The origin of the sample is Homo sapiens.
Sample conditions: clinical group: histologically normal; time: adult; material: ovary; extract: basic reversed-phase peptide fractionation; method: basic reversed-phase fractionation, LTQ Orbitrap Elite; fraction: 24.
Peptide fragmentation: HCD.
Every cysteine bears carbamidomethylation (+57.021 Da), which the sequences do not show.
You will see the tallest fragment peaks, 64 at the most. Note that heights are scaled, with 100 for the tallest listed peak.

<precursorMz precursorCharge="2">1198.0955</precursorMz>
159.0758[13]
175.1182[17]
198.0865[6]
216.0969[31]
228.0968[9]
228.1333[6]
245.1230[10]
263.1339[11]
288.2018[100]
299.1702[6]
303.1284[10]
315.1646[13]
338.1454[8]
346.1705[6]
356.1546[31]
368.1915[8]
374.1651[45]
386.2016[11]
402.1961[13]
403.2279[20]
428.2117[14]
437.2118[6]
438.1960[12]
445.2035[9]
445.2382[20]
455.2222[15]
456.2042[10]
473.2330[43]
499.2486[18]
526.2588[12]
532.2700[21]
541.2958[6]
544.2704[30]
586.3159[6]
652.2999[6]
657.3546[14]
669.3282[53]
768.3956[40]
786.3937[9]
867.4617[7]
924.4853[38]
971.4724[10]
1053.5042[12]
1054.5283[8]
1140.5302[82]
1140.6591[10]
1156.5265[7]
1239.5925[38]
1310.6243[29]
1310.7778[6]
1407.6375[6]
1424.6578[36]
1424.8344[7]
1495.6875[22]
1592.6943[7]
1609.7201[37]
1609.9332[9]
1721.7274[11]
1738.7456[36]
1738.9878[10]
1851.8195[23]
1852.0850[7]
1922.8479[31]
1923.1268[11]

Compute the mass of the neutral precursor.
With 1.00728 as the proton mass, (m/z − 1.00728) × 2 = 2394.176 Da.

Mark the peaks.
{"175.1182": "y_1 +R", "288.2018": "y_2 +L", "403.2279": "y_3 +D", "532.2700": "y_4 +E", "669.3282": "y_5 +H", "768.3956": "y_6 +V", "867.4617": "y_7 +V", "924.4853": "y_8 +G", "159.0758": "b_2 +AS", "374.1651": "b_4 +SQ", "473.2330": "b_5 +V", "544.2704": "b_6 +A", "657.3546": "b_7 +L", "786.3937": "b_8 +E", "971.4724": "b_10 +NA", "386.2016": "y_3-NH3", "652.2999": "y_5-NH3", "228.0968": "b_3-H2O", "356.1546": "b_4-H2O", "455.2222": "b_5-H2O", "456.2042": "b_5-NH3", "526.2588": "b_6-H2O", "346.1705": "a_4", "445.2382": "a_5", "198.0865": "SQ-H2O internal", "216.0969": "SQ internal", "228.1333": "QV internal", "299.1702": "QVA internal", "303.1284": "SSQ internal", "315.1646": "SQV internal", "402.1961": "SSQV internal", "428.2117": "ALEN internal"}

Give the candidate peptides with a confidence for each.
ASSQVALENANAVSEGVVHEDLR (99%)

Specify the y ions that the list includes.
y1, y2, y3, y4, y5, y6, y7 and y8.

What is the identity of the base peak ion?
Assignment for m/z 288.2018: y_2, i.e. the last 2 residues (LR), charge 1+.

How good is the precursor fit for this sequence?
By calculation the m/z is 1198.0960, which means an error of -0.5 ppm.